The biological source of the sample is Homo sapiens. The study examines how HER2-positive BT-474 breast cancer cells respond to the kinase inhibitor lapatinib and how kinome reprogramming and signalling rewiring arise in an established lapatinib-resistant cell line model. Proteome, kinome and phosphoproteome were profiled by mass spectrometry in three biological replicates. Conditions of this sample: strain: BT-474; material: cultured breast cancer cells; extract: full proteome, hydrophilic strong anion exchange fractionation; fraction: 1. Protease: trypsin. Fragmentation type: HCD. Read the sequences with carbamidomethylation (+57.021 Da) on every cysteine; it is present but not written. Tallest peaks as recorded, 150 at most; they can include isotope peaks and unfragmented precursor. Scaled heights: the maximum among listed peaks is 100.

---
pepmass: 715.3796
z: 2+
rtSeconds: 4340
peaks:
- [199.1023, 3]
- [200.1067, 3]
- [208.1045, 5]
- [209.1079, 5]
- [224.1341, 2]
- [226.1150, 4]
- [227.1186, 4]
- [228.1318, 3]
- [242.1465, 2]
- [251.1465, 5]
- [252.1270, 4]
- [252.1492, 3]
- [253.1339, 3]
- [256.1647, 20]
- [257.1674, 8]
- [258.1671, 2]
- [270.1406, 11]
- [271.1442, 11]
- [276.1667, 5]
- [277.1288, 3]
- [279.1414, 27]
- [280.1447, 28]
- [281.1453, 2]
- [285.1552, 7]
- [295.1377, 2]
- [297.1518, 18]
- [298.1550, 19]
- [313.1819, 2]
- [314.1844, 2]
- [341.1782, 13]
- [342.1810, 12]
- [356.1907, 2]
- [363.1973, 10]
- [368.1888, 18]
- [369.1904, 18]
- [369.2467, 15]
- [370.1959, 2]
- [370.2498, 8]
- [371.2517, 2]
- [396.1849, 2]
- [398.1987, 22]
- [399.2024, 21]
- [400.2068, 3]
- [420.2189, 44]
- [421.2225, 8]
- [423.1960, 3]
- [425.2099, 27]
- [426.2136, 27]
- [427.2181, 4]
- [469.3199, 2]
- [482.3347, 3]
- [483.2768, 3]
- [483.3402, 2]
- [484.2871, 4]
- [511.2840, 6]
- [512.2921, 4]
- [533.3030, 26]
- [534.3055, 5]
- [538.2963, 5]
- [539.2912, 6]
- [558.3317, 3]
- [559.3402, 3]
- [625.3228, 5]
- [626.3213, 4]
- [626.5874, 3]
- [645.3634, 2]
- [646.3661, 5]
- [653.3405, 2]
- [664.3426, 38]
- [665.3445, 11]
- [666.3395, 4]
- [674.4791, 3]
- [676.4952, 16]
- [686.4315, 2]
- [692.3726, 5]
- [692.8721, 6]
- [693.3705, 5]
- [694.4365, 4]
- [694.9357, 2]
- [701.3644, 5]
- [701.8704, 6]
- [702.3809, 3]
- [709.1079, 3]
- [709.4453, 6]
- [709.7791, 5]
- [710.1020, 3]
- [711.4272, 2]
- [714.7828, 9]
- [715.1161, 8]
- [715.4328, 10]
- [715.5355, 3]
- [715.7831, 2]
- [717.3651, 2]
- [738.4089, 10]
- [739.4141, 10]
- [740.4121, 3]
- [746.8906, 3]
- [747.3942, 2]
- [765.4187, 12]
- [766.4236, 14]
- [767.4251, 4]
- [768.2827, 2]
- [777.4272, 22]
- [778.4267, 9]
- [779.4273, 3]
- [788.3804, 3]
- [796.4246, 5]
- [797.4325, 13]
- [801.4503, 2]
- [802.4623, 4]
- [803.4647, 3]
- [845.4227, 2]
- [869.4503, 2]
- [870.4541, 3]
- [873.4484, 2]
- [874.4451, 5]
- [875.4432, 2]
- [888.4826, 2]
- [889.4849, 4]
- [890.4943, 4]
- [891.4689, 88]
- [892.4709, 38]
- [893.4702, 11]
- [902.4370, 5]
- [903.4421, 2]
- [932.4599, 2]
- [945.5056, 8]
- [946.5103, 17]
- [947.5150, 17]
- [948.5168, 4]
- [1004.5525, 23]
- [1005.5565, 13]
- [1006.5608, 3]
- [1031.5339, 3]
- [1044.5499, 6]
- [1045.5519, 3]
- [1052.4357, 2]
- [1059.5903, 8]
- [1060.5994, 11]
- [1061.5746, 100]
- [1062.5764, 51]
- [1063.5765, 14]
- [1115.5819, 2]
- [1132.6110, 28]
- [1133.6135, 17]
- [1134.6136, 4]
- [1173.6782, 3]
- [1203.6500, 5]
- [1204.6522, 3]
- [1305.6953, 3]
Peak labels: [(276.1667, "y2 +TR"), (363.1973, "y3 +S"), (420.2189, "y4 +G"), (533.3030, "y5 +I"), (664.3426, "y6 +M"), (777.4272, "y7 +L"), (891.4689, "y8 +N"), (1004.5525, "y9 +I"), (1061.5746, "y10 +G"), (1132.6110, "y11 +A"), (1203.6500, "y12 +A"), (874.4451, "y8-NH3"), (1044.5499, "y10-NH3"), (1115.5819, "y11-NH3"), (270.1406, "a3"), (228.1318, "IN internal"), (285.1552, "GIN internal"), (356.1907, "AGIN internal"), (421.2225, "y4 13C"), (534.3055, "y5 13C"), (665.3445, "y6 13C"), (778.4267, "y7 13C"), (779.4273, "y7 13C2"), (875.4432, "y8-NH3 13C"), (892.4709, "y8 13C"), (893.4702, "y8 13C2"), (1005.5565, "y9 13C"), (1006.5608, "y9 13C2"), (1045.5519, "y10-NH3 13C"), (1062.5764, "y10 13C"), (1063.5765, "y10 13C2"), (1133.6135, "y11 13C"), (1134.6136, "y11 13C2"), (1204.6522, "y12 13C")]
Leading candidate: [Acetyl]-PSAAGINLMIGSTR
ID confidence: confident, 99%
Calculated monoisotopic mass: 1428.7395 Da
Share of listed intensity explained: 45%
Measured neutral mass: 1428.745 Da
Residues whose order the peaks leave open: P1-S2, T13-R14